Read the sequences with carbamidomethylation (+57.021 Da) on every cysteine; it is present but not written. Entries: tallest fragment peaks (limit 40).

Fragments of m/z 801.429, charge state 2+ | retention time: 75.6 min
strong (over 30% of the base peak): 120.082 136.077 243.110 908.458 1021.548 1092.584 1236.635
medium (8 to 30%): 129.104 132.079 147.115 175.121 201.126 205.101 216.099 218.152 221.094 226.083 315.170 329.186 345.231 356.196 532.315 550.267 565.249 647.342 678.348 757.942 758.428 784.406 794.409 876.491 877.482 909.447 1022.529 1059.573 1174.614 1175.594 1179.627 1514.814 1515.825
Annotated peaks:
m/z 175.121: y1
m/z 345.231: y3
m/z 1059.573: y9
m/z 201.126: b2
m/z 315.170: b3
Peptide: ISNLDCVNEVIGIR (moderate)
Precursor neutral mass: 1600.843 Da

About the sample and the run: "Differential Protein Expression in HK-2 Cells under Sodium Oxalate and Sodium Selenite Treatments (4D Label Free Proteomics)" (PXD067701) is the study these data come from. The biological material was derived from Homo sapiens. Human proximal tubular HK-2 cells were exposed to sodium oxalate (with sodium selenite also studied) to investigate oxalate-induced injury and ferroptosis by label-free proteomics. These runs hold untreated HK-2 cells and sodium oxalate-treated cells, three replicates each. Recorded for this sample: strain: HK-2; material: cells. enzyme=trypsin. Instrument and fragmentation method: Q Exactive, HCD.